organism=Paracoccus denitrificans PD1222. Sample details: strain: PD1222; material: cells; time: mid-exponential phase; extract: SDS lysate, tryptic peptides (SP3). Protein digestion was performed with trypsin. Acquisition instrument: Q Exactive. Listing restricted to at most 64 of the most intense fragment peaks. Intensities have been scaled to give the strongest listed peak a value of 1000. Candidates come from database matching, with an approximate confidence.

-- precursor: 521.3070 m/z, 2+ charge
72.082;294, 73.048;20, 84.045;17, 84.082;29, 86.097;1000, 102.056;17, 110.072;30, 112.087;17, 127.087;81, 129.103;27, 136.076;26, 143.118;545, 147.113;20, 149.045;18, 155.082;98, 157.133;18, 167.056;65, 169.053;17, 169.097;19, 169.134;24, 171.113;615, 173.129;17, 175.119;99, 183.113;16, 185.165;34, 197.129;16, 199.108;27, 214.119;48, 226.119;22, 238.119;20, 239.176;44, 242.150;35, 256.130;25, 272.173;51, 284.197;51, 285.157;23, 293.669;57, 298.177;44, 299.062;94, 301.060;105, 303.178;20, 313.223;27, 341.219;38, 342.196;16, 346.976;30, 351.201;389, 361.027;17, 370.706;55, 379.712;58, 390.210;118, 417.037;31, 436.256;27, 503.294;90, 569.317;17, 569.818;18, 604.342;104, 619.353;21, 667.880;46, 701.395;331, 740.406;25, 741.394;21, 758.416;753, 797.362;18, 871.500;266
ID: AVIGPTISQR 99%
PTMs: none
Molecular formula: C45H80N14O14
Bond coverage: 8 of 9
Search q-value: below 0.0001
Observed mass: 1040.599 Da
Peak assignments: 72.082: imm(V) | 84.045: imm(Q-NH3) | 86.097: imm(L/I) | 112.087: imm(R-NH3) | 127.087: GP-CO internal | 143.118: a(2) | 155.082: GP internal | 171.113: b(2) | 175.119: y(1) | 199.108: PT internal | 238.119: GPT-H2O internal | 256.130: GPT internal | 284.197: b(3) | 293.669: y(5)-H2O++ | 303.178: y(2) | 313.223: a(4) | 341.219: b(4) | 342.196: y(6)-H2O++ | 351.201: y(6)++ | 370.706: y(7)-H2O++ | 379.712: y(7)++ | 390.210: y(3) | 436.256: y(8)++ | 503.294: y(4) | 604.342: y(5) | 701.395: y(6) | 740.406: y(7)-H2O | 741.394: y(7)-NH3 | 758.416: y(7) | 871.500: y(8)